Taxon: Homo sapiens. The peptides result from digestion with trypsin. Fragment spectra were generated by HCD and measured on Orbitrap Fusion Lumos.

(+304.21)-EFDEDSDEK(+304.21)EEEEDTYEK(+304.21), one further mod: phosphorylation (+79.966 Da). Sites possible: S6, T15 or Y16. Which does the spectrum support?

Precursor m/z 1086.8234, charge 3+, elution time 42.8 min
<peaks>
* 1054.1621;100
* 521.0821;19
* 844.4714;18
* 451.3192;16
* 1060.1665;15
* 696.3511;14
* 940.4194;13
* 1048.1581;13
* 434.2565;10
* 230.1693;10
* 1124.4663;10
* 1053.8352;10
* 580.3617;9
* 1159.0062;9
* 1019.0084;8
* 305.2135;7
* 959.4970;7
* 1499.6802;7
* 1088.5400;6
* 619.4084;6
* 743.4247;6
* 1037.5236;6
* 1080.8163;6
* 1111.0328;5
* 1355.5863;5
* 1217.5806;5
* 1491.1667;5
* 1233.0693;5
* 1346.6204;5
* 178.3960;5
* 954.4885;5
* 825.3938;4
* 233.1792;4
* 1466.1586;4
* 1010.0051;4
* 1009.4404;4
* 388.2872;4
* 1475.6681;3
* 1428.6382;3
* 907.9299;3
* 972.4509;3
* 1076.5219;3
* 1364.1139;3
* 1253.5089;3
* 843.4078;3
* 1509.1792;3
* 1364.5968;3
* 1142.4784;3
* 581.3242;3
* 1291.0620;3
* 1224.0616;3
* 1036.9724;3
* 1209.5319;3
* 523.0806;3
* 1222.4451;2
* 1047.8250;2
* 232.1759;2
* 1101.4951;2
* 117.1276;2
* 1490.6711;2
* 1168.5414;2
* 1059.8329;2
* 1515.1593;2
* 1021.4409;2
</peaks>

The peptide is (+304.21)-EFDEDS(+79.97)DEK(+304.21)EEEEDTYEK(+304.21), with the modification on S6. The assignment to S6 agrees with y4 at 844.4714, y5 at 959.4970 and y11^2 at 1019.0084, while the assignment to T15 does not. The assignment to S6 agrees with y4 at 844.4714, y5 at 959.4970 and y11^2 at 1019.0084, while the assignment to Y16 does not.

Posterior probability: 0.99
What each peak is: 451.32 -> y1 +K(+304.21), 580.36 -> y2 +E, 743.42 -> y3 +Y, 844.47 -> y4 +T, 959.50 -> y5 +D, 1088.54 -> y6 +E, 1217.58 -> y7 +E, 1346.62 -> y8 +E, 1475.67 -> y9 +E, 954.49 -> y10^2 +K(+304.21), 1019.01 -> y11^2 +E, 1076.52 -> y12^2 +D, 434.26 -> b1 +(+304.21)-E, 581.32 -> b2 +F, 696.35 -> b3 +D, 825.39 -> b4 +E, 940.42 -> b5 +D, 1222.45 -> b7 +S(+79.97)D, 1021.44 -> b11^2, 1010.01 -> y11-18^2, 1111.03 -> y13-98^2, 1168.54 -> y14-98^2, 1233.07 -> y15-98^2, 1364.11 -> y17-98^2, 1009.44 -> b6-98, 1124.47 -> b7-98, 1253.51 -> b8-98, 843.41 -> b9-98^2, 907.93 -> b10-98^2, 972.45 -> b11-98^2, 1036.97 -> b12-98^2, 1101.50 -> b13-98^2, 1159.01 -> b14-98^2, 1209.53 -> b15-98^2, 1291.06 -> b16-98^2, 1355.59 -> b17-98^2, 1054.16 -> prec-98^3, 1080.82 -> prec-18^3, 305.21 -> cleaved tag